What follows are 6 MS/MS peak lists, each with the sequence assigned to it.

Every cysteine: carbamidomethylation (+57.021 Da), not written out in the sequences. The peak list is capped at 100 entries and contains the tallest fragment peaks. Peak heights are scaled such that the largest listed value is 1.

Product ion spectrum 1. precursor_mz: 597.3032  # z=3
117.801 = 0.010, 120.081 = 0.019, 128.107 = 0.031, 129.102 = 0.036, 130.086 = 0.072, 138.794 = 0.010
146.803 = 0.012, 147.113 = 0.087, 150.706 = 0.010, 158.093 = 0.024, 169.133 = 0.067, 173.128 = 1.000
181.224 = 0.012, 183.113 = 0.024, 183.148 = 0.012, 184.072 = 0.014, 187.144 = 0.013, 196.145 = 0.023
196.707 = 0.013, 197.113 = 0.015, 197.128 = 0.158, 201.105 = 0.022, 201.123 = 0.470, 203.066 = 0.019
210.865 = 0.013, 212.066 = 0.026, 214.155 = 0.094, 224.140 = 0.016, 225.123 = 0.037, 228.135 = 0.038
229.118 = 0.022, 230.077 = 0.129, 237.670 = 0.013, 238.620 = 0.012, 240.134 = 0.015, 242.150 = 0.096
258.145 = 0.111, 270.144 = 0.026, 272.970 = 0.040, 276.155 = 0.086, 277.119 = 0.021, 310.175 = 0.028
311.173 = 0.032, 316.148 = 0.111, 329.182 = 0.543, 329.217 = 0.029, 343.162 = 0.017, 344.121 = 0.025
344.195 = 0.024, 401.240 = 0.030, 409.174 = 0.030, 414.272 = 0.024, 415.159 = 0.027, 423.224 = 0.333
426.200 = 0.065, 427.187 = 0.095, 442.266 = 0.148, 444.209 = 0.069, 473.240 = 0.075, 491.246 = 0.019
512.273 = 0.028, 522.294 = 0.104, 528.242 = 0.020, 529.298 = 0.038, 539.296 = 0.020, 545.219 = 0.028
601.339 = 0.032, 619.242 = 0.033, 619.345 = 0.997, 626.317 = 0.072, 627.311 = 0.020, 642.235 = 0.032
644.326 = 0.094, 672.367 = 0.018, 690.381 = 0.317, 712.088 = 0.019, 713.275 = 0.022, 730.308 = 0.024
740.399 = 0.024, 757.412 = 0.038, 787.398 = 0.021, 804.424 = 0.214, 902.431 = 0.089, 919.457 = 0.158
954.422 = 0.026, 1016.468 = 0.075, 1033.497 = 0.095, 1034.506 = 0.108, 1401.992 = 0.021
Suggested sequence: SIQISDINDNAPVFEK (prob. 99%)
Cleavages seen: 14 of 15
Source protein: Protocadherin-12 (PCDH12, Q9NPG4)
Position in protein: 447-462
Neutral mass: 1788.888 Da
Labelled peaks:
Imm-F 120.081
y1-H2O 129.102
y1-NH3 130.086
y1 147.113
internal PV-CO 169.133
a2 173.128
b2-H2O 183.113
internal PV 197.128
b2 201.123
internal SD 203.066
internal IQ-CO 214.155
internal IN 228.135
internal DI 229.118
internal ND 230.077
internal IQ 242.150
y2-H2O 258.145
y2 276.155
internal FE 277.119
y5++ 310.175
b3-H2O 311.173
internal ISD 316.148
b3 329.182
internal DIN 343.162
internal NDN 344.121
internal PVF 344.195
a4 414.272
internal NDNA 415.159
y3 423.224
b4 442.266
internal QISD 444.209
internal PVFE 473.240
b5-NH3 512.273
y4 522.294
b5 529.298
y5-H2O 601.339
y5 619.345
b6-H2O 626.317
b6 644.326
y6-H2O 672.367
y6 690.381
b7 757.412
y7-NH3 787.398
y7 804.424
y8-NH3 902.431
y8 919.457
y9-NH3 1016.468
y9 1033.497
y9 isotope 1034.506

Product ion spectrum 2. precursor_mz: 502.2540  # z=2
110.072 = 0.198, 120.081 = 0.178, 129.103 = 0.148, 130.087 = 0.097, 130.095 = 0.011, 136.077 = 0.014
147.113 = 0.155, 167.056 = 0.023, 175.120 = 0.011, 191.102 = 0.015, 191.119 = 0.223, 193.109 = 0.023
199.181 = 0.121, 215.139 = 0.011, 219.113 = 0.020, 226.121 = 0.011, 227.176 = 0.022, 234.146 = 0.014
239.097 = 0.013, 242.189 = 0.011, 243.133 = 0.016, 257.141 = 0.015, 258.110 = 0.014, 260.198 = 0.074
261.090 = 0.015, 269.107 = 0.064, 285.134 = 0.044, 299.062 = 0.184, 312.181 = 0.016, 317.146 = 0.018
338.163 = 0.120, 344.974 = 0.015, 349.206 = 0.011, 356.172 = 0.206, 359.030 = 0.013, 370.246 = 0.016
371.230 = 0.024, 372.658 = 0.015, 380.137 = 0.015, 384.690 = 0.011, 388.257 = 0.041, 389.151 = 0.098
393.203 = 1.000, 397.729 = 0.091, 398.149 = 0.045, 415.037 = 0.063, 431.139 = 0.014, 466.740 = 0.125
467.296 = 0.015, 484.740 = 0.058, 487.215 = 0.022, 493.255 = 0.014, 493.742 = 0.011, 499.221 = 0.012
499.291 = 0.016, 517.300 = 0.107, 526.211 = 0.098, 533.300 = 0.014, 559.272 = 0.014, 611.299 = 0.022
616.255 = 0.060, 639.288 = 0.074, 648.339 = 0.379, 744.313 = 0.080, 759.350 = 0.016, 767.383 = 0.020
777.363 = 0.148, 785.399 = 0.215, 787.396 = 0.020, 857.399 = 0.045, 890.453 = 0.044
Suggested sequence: AFHMEQLK (prob. 99%)
Cleavages seen: 7 of 7
Source protein: SWI/SNF complex subunit SMARCC2 (SMARCC2, Q8TAQ2)
Position in protein: 933-940
Neutral mass: 1002.493 Da
Labelled peaks:
Imm-H 110.072
Imm-F 120.081
y1-H2O 129.103
y1-NH3 130.087
y1 147.113
a2 191.119
b2 219.113
y2-H2O 242.189
internal FH-CO 257.141
internal EQ 258.110
y2 260.198
internal ME 261.090
internal HM 269.107
internal FH 285.134
b3-H2O 338.163
b3 356.172
y3-H2O 370.246
y3-NH3 371.230
b6++ 372.658
internal HME-H2O 380.137
y6-NH3++ 384.690
y3 388.257
internal MEQ 389.151
y6++ 393.203
internal HME 398.149
y7++ 466.740
b4 487.215
precursor-H2O++ 493.255
precursor-NH3++ 493.742
y4-H2O 499.291
y4 517.300
internal HMEQ 526.211
b5 616.255
y5 648.339
b6 744.313
y6-H2O 767.383
y6 785.399
b7 857.399

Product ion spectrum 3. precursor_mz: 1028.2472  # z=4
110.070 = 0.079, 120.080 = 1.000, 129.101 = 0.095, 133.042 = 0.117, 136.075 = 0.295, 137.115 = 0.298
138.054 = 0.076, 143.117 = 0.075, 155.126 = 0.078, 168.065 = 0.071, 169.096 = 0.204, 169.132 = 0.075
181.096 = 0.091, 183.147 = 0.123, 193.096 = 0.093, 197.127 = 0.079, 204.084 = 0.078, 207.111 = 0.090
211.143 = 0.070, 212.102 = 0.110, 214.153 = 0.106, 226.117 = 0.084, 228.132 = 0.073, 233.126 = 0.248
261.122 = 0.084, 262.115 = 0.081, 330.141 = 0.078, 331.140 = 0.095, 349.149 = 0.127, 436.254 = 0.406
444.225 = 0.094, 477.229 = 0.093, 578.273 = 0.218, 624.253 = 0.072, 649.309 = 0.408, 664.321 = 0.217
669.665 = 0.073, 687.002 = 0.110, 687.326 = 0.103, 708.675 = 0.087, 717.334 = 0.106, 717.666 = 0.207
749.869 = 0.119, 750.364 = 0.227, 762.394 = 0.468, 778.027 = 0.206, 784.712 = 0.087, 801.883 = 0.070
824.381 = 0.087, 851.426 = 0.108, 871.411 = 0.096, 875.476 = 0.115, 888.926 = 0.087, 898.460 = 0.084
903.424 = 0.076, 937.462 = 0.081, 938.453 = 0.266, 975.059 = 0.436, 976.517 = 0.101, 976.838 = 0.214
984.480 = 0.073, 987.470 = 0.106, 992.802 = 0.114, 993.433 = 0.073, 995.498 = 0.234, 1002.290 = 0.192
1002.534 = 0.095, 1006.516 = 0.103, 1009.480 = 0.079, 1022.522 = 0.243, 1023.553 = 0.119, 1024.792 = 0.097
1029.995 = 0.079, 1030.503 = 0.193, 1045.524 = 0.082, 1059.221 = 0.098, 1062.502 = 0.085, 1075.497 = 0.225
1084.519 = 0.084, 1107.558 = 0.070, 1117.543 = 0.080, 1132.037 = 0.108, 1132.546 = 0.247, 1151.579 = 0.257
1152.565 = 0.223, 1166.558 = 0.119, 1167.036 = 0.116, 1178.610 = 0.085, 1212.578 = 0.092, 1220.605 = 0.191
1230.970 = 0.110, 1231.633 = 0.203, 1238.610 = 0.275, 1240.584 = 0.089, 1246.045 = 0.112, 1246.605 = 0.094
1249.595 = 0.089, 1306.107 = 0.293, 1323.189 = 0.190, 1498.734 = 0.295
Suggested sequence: SNTTSKPSHLVDAHTAEVNCLSFNPYSEFILATGSADK isolated at M+1 (prob. 90%)
Cleavages seen: 13 of 37
Source protein: Histone-binding protein RBBP7 (RBBP7, Q16576)
Position in protein: 258-295
Neutral mass: 4108.960 Da (M+1 peak)
Labelled peaks:
Imm-H 110.070
Imm-F 120.080
y1-H2O 129.101
Imm-C(cam) 133.042
Imm-Y 136.075
internal SFN-H2O 331.140
internal SFN 349.149
y5 477.229
y6 578.273
y7 649.309
b20+++ 717.334
b20+++ isotope 717.666
y14++ 749.869
y14++ isotope 750.364
y8 762.394
y16-H2O++ 871.411
y9 875.476
b17++ 888.926
b25+++ 903.424
b18++ 938.453
b20++ 1075.497
b21++ 1132.037
b21++ isotope 1132.546
y11 1151.579
b22-H2O++ 1166.558
b22-NH3++ 1167.036
y12-H2O 1220.605
y12 1238.610
b23-NH3++ 1240.584
b12-H2O 1249.595
b24++ 1306.107
y14 1498.734

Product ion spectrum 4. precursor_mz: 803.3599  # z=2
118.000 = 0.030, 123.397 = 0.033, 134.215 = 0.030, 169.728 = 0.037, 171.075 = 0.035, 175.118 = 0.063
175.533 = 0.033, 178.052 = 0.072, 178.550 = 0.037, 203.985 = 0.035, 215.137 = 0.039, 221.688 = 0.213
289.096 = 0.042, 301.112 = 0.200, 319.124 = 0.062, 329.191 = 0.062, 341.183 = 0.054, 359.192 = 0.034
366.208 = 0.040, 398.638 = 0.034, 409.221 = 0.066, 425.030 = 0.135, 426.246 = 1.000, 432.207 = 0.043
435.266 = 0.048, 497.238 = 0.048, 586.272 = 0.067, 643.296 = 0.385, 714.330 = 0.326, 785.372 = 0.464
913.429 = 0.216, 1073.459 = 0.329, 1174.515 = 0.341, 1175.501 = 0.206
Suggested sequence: SSSGLTCQAAGCPPGR (prob. 99%)
Cleavages seen: 11 of 15
Source protein: IgGFc-binding protein (FCGBP, Q9Y6R7)
Position in protein: 5202-5217
Neutral mass: 1604.705 Da
Labelled peaks:
y1 175.118
internal LT 215.137
internal CQ 289.096
b4-H2O 301.112
b4 319.124
y3 329.191
internal SGLT 359.192
y4-NH3 409.221
y4 426.246
b5 432.207
y5 586.272
y6 643.296
y7 714.330
y8 785.372
y9 913.429
y10 1073.459
y11 1174.515

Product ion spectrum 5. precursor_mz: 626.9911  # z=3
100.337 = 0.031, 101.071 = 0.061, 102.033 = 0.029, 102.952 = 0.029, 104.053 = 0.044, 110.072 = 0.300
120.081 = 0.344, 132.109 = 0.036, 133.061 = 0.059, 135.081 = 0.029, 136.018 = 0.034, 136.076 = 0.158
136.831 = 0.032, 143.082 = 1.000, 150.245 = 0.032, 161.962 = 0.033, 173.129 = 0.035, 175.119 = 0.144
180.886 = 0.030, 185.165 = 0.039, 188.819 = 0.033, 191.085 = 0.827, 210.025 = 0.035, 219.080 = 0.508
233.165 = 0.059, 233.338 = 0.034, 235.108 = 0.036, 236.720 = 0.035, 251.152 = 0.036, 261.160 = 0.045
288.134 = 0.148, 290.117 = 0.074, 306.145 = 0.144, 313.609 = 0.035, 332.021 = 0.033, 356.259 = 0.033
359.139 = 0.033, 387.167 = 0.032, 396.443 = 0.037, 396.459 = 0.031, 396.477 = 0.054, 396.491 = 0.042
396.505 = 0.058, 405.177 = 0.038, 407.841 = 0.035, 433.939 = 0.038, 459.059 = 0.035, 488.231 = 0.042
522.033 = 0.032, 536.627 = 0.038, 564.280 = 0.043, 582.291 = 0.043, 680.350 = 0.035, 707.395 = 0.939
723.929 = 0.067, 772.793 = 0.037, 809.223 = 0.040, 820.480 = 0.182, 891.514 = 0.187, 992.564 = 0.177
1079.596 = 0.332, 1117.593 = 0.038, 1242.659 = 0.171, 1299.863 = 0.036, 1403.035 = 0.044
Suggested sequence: SMASFLYSTALPNHAIR (prob. 99%)
Cleavages seen: 9 of 16
Source protein: General transcription factor II-I repeat domain-containing protein 1 (GTF2IRD1, Q9UHL9)
Position in protein: 252-268
Neutral mass: 1877.951 Da
Labelled peaks:
Imm-M 104.053
Imm-H 110.072
Imm-F 120.081
Imm-Y 136.076
y1 175.119
a2 191.085
b2 219.080
internal FL-CO 233.165
internal SF 235.108
internal FL 261.160
internal ASF-H2O 288.134
b3 290.117
internal ASF 306.145
b4-H2O 359.139
y6 707.395
y7 820.480
y8 891.514
y9 992.564
y10 1079.596
y11 1242.659

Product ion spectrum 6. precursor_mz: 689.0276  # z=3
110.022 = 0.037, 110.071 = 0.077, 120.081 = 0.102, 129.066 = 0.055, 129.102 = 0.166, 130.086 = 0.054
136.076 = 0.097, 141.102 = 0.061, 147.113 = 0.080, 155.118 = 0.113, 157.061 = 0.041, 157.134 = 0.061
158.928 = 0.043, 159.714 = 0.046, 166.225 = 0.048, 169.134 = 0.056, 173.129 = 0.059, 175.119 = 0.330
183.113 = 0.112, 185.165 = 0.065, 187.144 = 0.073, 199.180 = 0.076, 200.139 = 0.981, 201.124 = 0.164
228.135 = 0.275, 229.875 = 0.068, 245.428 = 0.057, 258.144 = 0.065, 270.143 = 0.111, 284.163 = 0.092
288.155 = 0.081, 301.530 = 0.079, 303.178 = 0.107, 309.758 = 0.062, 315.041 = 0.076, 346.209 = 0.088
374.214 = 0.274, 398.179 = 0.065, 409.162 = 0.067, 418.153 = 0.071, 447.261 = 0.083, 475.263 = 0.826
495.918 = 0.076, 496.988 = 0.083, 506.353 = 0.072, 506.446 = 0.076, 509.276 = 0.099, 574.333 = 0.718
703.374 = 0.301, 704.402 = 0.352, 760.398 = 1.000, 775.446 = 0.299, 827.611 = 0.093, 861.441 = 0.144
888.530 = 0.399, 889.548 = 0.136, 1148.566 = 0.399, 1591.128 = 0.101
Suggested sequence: SPVAHLVAIDSNTGEVTAQR (prob. 99%)
Cleavages seen: 12 of 19
Source protein: Protocadherin-12 (PCDH12, Q9NPG4)
Position in protein: 502-521
Neutral mass: 2064.061 Da
Labelled peaks:
Imm-H 110.071
internal VT-CO 173.129
y1 175.119
internal VT-H2O 183.113
internal VT 201.124
b3 284.163
y2 303.178
y3 374.214
y4 475.263
y5 574.333
y6 703.374
b7 704.402
y7 760.398
b8 775.446
y8 861.441
b9 888.530

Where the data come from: The sample was obtained from Homo sapiens. The technique used to fragment the peptides was HCD.